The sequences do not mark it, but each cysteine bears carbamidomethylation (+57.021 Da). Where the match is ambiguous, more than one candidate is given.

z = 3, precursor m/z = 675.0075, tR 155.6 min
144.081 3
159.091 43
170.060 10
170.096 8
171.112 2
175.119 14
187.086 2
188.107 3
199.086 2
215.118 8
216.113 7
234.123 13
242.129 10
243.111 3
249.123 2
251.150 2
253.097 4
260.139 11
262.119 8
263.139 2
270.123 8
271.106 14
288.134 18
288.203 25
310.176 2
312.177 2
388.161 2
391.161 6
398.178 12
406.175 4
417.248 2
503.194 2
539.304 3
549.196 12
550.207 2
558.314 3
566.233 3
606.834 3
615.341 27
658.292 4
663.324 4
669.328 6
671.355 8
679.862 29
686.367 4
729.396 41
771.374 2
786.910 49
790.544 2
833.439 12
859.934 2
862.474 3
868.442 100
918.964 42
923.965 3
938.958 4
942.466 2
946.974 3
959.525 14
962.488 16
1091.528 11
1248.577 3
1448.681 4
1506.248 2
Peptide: WTYDVENRPGFAAVELR
Probability correct: 99%
Alternative assignments: none in contention
Modified residues: none | Chemical formula: C92H135N25O27 | Calculated mass: 2021.9959 Da | Precursor mass error: +2.3 ppm | Cleavages seen: 12 of 16 | Protein: Tyrosine-protein kinase SYK (SYK, P43405) | Location: 609-625 | Protein's organism: Homo sapiens | Measured neutral mass: 2022.001 Da
Matched peaks:
mz,ion
159.09,immonium W
171.11,int. AV
175.12,y1
260.14,a2
270.12,b2-H2O
288.13,b2
288.20,y2
417.25,y3
558.31,y10++
615.34,y11++
669.33,p-NH3+++
671.36,y12-NH3++
679.86,y12++
729.40,y13++
786.91,y14++
859.93,y15-NH3++
862.47,y8
868.44,y15++
918.96,y16++
959.53,y9

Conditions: The sample was obtained from Homo sapiens. Sample details: material: peripheral blood mononuclear cell nuclear extract; treatment: none (nuclear proteome); extract: nuclear extract, FASP digest; method: label-free, SAX fractionation; fraction: SAX pH 5. Ion dissociation was performed by HCD.